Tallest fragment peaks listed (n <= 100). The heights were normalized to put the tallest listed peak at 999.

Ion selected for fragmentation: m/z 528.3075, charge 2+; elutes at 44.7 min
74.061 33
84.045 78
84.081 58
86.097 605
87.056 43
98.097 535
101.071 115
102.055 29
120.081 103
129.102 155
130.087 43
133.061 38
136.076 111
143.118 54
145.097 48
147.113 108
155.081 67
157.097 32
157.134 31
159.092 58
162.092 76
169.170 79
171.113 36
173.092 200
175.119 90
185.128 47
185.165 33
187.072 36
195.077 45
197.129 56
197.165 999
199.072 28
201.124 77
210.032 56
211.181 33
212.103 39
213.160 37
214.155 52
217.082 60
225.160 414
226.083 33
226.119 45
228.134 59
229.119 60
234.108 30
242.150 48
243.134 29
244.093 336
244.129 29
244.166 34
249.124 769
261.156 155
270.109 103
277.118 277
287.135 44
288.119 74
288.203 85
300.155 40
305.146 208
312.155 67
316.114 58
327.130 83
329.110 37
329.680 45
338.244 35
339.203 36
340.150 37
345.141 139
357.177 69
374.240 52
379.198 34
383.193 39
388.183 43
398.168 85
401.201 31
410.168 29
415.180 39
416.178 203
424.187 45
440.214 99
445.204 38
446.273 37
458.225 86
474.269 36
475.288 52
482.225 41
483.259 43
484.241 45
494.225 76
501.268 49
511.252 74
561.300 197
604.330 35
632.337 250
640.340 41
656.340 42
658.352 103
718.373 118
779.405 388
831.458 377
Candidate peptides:
#1 (+26)-VVLNETINK (prob. 0.80)
Fragment ions:
197.165,a2
86.097,L/I immonium
98.097,a1
225.160,b2
831.458,y7
261.156,y2
129.102,y1-H2O
345.141,NET internal
718.373,y6
147.113,y1
458.225,LNET internal
327.130,NET-H2O internal
84.045,E-H2O immonium
357.177,LNE internal
84.081,K-NH3 immonium
374.240,y3
475.288,y4
87.056,N immonium
130.087,y1-NH3
604.330,y5
338.244,b3
74.061,T immonium
102.055,E immonium
244.129,y2-NH3

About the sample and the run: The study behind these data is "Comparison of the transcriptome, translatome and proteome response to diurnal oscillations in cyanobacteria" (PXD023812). Species of origin: Synechocystis sp. PCC 6803 substr. GT-I. The sample: strain: PCC 6803 substrain GT-I; material: cells; medium: BG-11; setting: turbidostat photobioreactor, artificial day-night light regime, 7% CO2. Digestion protease: trypsin. MS/MS on Q Exactive HF, fragmentation by HCD.